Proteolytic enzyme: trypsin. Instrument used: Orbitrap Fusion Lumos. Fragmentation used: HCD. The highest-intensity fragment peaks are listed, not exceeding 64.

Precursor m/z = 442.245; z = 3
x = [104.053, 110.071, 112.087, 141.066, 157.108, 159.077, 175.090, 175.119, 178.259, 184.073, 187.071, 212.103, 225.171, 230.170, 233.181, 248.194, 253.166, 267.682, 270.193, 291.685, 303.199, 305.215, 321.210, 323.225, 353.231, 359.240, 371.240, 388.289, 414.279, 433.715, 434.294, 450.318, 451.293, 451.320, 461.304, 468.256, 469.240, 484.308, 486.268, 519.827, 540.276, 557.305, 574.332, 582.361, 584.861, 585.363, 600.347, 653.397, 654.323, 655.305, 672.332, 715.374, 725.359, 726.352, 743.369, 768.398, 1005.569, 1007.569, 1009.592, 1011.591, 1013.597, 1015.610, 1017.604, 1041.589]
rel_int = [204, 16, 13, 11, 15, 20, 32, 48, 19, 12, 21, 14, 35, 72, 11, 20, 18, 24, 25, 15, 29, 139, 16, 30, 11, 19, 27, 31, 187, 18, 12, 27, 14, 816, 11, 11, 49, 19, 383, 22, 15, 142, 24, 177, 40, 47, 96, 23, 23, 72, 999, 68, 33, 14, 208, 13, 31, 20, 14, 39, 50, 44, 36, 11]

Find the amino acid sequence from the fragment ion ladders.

The neutral mass of the precursor (m/z 442.245, 3+) is 1323.713 Da.

The y series is read from the C-terminus and starts from water plus a proton (19.018):
y1 451.320: +432.302 = K(+304.21)
y2 582.361: +131.041 = M
y3 653.397: +71.036 = A
From the last y ion to the whole peptide (MH+): 671.32 = residues left unassigned

Starting from a proton (1.007), the b series reads from the N-terminus:
b2 270.193: +269.186 = a gap that may be L/I + R (this step gives no order)
b3 371.240: +101.047 = T
b4 486.268: +115.028 = D
b5 557.305: +71.037 = A
b6 672.332: +115.027 = D
b7 743.369: +71.037 = A
Delta mass, final b ion to full peptide (MH+ minus water): 563.34 = a gap that may be K(+304.21) + M (this step gives no order)

The steps fix <269.186>TDADAMK[+304.2071], where a mass stands for residues that they leave open.

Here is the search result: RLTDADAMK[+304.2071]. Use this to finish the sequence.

RL accounts for the 269.186 gap (calc. 269.185).
Calculated mass 1323.714 Da; observed 1323.713 Da.

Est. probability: 99%
Peak annotations:
- 104.053: imm. M
- 112.087: imm. R-NH3
- 159.077: int(DA-CO)
- 187.071: int(DA)
- 253.166: b2-NH3
- 270.193: b2
- 291.685: y2++
- 305.215: tag ion
- 353.231: b3-H2O
- 371.240: b3
- 434.294: y1-NH3
- 451.320: y1
- 468.256: b4-H2O
- 469.240: b4-NH3
- 486.268: b4
- 540.276: b5-NH3
- 557.305: b5
- 582.361: y2
- 653.397: y3
- 654.323: b6-H2O
- 655.305: b6-NH3
- 672.332: b6
- 715.374: a7
- 725.359: b7-H2O
- 743.369: b7